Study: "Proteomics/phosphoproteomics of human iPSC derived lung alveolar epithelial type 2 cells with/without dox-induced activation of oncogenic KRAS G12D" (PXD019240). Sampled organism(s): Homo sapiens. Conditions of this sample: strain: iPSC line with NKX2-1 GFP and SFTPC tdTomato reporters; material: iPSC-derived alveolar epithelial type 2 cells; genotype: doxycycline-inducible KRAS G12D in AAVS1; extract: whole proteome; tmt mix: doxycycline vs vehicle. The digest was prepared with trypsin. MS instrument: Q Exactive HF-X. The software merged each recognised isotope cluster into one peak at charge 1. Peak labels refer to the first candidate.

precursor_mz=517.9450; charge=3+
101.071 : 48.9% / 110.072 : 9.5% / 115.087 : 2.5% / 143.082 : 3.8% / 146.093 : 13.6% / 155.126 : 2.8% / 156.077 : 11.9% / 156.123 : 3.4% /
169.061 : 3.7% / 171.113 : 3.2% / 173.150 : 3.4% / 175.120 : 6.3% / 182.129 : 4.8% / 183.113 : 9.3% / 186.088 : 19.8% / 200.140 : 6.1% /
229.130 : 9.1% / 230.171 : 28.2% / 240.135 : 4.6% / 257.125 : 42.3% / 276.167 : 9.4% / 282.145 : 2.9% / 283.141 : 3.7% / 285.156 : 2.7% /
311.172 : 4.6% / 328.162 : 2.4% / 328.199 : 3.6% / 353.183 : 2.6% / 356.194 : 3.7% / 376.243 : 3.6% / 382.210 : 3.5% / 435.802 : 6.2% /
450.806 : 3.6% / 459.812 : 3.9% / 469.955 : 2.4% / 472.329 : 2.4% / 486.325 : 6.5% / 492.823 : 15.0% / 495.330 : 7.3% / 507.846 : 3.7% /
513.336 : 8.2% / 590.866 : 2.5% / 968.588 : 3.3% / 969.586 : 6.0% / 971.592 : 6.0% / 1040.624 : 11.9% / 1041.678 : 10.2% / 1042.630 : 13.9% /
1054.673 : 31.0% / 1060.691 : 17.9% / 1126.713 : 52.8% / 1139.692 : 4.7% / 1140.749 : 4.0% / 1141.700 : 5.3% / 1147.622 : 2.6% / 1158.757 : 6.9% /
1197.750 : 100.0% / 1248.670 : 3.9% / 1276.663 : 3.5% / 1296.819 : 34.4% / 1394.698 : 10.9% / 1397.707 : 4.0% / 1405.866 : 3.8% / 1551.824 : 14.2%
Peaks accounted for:
175.12 y1 +R
276.17 y2 +T
1147.62 b6
1276.66 b7 +E
1248.67 a7
1551.82 parent
230.17 cleaved tag
Peptide: [+229.1629]-EK[+229.1629]EMNGETR (confidence 0.90)
Mods: a TMT 6/10/11-plex tag on the N-terminus and a TMT 6/10/11-plex tag on K2
Chemical formula: C58[13C]8H112N16[15N]2O22S
Theoretical neutral mass: 1550.8128 Da
Error: +0.2 ppm
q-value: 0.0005
Protein: Nucleolar RNA helicase 2 (DDX21, Q9NR30)
Protein positions: 136-144
Taxon: Homo sapiens
Neutral mass: 1550.813 Da